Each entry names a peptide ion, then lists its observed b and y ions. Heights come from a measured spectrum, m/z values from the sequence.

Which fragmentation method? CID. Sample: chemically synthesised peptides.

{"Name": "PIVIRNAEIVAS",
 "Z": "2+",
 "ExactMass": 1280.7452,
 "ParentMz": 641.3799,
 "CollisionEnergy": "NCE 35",
 "peakList": [[211.144, 0.01, "b2"], [276.155, 0.03, "y3"], [310.213, 0.02, "b3"], [347.224, 0.02, "b6^2"], [389.239, 0.01, "y4"], [447.264, 0.11, "b8^2"], [503.806, 0.74, "b9^2"], [518.282, 0.02, "y5"], [553.340, 1.00, "b10^2"], [579.398, 0.02, "b5"], [589.319, 0.83, "y6"], [592.854, 0.03, "y11^2"], [764.478, 0.04, "b7"], [859.463, 0.01, "y8"], [893.520, 0.13, "b8"], [972.547, 0.02, "y9"], [1006.604, 0.31, "b9"], [1071.616, 0.03, "y10"], [1105.673, 0.08, "b10"]]}

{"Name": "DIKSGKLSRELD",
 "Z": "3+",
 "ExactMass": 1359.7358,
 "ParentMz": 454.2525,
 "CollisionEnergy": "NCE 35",
 "peakList": [[229.118, 0.07, "b2"], [357.213, 0.05, "b3"], [366.698, 0.18, "y6^2"], [371.727, 0.11, "b7^2"], [415.243, 0.05, "b8^2"], [430.745, 0.02, "y7^2"], [444.245, 0.05, "b4"], [493.293, 0.05, "b9^2"], [502.772, 0.75, "y9^2"], [532.273, 0.05, "y4"], [557.814, 0.25, "b10^2"], [566.820, 1.00, "y10^2"], [614.356, 0.16, "b11^2"], [619.305, 0.30, "y5"], [623.362, 0.05, "y11^2"], [629.362, 0.14, "b6"], [732.389, 0.11, "y6"]]}

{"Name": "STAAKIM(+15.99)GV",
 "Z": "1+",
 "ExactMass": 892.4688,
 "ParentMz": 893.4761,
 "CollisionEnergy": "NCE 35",
 "peakList": [[260.124, 0.02, "b3"], [322.143, 0.02, "y3"], [331.161, 0.19, "b4"], [435.227, 0.04, "y4"], [459.256, 0.22, "b5"], [563.322, 0.22, "y5"], [572.340, 1.00, "b6"], [634.359, 0.21, "y6"], [705.396, 0.16, "y7"], [719.376, 0.58, "b7"], [776.397, 0.18, "b8"]]}

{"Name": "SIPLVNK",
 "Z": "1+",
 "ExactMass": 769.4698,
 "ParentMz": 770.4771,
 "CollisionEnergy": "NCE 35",
 "peakList": [[261.156, 0.06, "y2"], [360.224, 0.06, "y3"], [411.260, 0.03, "b4"], [510.329, 0.04, "b5"], [570.361, 1.00, "y5"], [624.372, 0.02, "b6"]]}

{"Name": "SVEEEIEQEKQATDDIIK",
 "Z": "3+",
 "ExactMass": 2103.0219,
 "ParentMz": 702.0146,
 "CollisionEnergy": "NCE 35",
 "peakList": [[260.197, 0.01, "y2"], [316.150, 0.02, "b3"], [373.281, 0.01, "y3"], [445.193, 0.03, "b4"], [452.243, 0.01, "y8^2"], [488.308, 0.03, "y4"], [516.290, 0.05, "y9^2"], [574.235, 0.03, "b5"], [580.812, 0.04, "y10^2"], [601.283, 0.03, "b10^2"], [603.335, 0.04, "y5"], [644.841, 0.05, "y11^2"], [665.312, 0.10, "b11^2"], [687.320, 0.06, "b6"], [709.362, 0.04, "y12^2"], [751.354, 0.01, "b13^2"], [765.904, 0.11, "y13^2"], [775.420, 0.10, "y7"], [816.362, 0.02, "b7"], [830.425, 0.12, "y14^2"], [894.947, 0.23, "y15^2"], [903.478, 0.07, "y8"], [922.923, 0.03, "b16^2"], [944.421, 0.02, "b8"], [959.468, 1.00, "y16^2"], [979.465, 0.02, "b17^2"], [1073.463, 0.03, "b9"], [1201.558, 0.01, "b10"]]}

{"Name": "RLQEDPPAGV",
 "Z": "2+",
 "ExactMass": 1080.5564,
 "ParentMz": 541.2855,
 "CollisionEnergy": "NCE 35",
 "peakList": [[175.108, 0.09, "y2"], [270.192, 0.01, "b2"], [343.198, 0.07, "y4"], [370.190, 0.06, "b6^2"], [398.251, 0.06, "b3"], [418.717, 0.13, "b7^2"], [440.250, 0.99, "y5"], [454.235, 0.29, "b8^2"], [482.746, 0.70, "b9^2"], [527.294, 0.07, "b4"], [555.277, 0.08, "y6"], [642.321, 1.00, "b5"], [684.320, 0.03, "y7"], [739.373, 0.12, "b6"], [812.378, 0.01, "y8"], [907.463, 0.39, "b8"], [964.485, 0.09, "b9"]]}

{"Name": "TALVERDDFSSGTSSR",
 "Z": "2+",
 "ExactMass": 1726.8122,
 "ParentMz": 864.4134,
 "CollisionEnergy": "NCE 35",
 "peakList": [[286.176, 0.03, "b3"], [349.183, 0.02, "y3"], [385.245, 0.02, "b4"], [450.231, 0.01, "y4"], [507.252, 0.04, "y5"], [514.287, 0.01, "b5"], [594.284, 0.06, "y6"], [607.773, 0.22, "y11^2"], [670.388, 0.05, "b6"], [672.295, 0.03, "y12^2"], [681.316, 0.10, "y7"], [690.326, 0.01, "b13^2"], [721.829, 0.02, "y13^2"], [778.371, 0.04, "y14^2"], [785.415, 0.30, "b7"], [813.890, 0.01, "y15^2"], [828.385, 1.00, "y8"], [900.442, 0.86, "b8"], [943.412, 0.33, "y9"], [1047.510, 0.07, "b9"], [1058.438, 0.15, "y10"], [1134.543, 0.05, "b10"], [1221.575, 0.04, "b11"], [1278.596, 0.03, "b12"], [1379.644, 0.03, "b13"], [1466.676, 0.02, "b14"], [1553.708, 0.03, "b15"]]}

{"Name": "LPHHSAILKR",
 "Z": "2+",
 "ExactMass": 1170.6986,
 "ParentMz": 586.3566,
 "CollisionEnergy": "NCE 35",
 "peakList": [[348.203, 0.02, "b3"], [412.759, 0.10, "y7^2"], [481.288, 1.00, "y8^2"], [485.262, 0.01, "b4"], [529.382, 0.06, "y4"], [600.419, 0.02, "y5"], [687.451, 0.13, "y6"], [824.510, 0.09, "y7"], [961.569, 0.03, "y8"], [997.594, 0.02, "b9"]]}